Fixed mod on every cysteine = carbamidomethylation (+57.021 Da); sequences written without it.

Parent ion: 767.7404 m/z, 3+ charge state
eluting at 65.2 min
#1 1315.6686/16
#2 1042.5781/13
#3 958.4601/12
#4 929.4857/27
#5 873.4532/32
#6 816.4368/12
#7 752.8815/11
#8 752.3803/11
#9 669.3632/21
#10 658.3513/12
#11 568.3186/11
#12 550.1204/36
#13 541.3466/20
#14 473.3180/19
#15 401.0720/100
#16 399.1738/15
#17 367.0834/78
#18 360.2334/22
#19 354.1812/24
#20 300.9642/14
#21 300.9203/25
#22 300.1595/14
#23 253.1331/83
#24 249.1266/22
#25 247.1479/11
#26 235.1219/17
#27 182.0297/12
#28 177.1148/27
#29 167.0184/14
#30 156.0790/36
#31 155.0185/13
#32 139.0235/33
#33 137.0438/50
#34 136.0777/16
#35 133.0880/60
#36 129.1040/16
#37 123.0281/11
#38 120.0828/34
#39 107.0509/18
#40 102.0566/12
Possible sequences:
1) KLDAIMEQLESGLGFTTLTPH (confident)
Formula: C102H165N25O33S
Calculated monoisotopic mass: 2300.1722 Da
Matched intensity: 37%
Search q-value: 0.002
Measured neutral mass: 2300.199 Da
Cleavage: one end was not made by the enzyme
Peak annotations: [(156.0790, "y1"), (253.1331, "y2"), (354.1812, "y3"), (568.3186, "y5"), (669.3632, "y6"), (816.4368, "y7"), (873.4532, "y8"), (541.3466, "b5"), (929.4857, "b8"), (1042.5781, "b9"), (1315.6686, "b12"), (658.3513, "b12++"), (235.1219, "y2-H2O"), (300.1595, "int. LDA"), (102.0566, "immonium E"), (120.0828, "immonium F")]

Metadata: Conditions of this sample: material: bacterial cells; medium: meat simulation medium; time: exponential growth phase. Protease: trypsin. The peptide ions were fragmented by HCD; the mass spectrometer was Q Exactive HF-X.